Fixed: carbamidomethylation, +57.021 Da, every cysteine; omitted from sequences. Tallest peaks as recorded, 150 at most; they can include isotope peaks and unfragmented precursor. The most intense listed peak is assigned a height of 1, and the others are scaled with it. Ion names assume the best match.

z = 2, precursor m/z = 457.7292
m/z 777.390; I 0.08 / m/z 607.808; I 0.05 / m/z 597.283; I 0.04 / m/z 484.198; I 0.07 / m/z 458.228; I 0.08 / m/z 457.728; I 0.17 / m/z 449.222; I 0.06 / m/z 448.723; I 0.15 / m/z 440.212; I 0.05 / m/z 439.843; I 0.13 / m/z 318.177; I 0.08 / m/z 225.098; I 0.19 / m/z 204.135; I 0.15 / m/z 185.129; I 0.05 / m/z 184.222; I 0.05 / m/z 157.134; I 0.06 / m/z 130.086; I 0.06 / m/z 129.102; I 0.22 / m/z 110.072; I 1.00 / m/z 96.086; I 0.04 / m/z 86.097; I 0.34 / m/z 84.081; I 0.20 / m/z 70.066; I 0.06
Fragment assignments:
m/z 84.081: immonium K-NH3
m/z 86.097: immonium L/I
m/z 110.072: immonium H
m/z 129.102: y1-H2O
m/z 130.086: y1-NH3
m/z 204.135: y2
m/z 225.098: b2
m/z 318.177: y3
m/z 448.723: precursor-H2O^2
m/z 449.222: precursor-H2O^2 isotope
m/z 457.728: precursor^2
m/z 458.228: precursor^2 isotope
m/z 484.198: b4
m/z 597.283: b5
m/z 777.390: y7
Proposed peptide: HSVCINGK (confident)
Chemical formula: C37H63N13O12S; Calculated monoisotopic mass: 913.4440 Da; Error: -0.2 ppm; Matched intensity: 86%; Bond coverage: 5 of 7; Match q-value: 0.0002; Protein: Complement factor H-related protein 5 (CFHR5, Q9BXR6); Position in protein: 367-374; Species: Homo sapiens; Measured neutral mass: 913.444 Da

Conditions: Biological source: Homo sapiens. Sample conditions: material: depleted plasma; time: baseline; treatment: none (pre-treatment); clinical group: axial spondyloarthritis, responder. The protein sample was treated with trypsin for digestion. Data were collected on Q Exactive HF.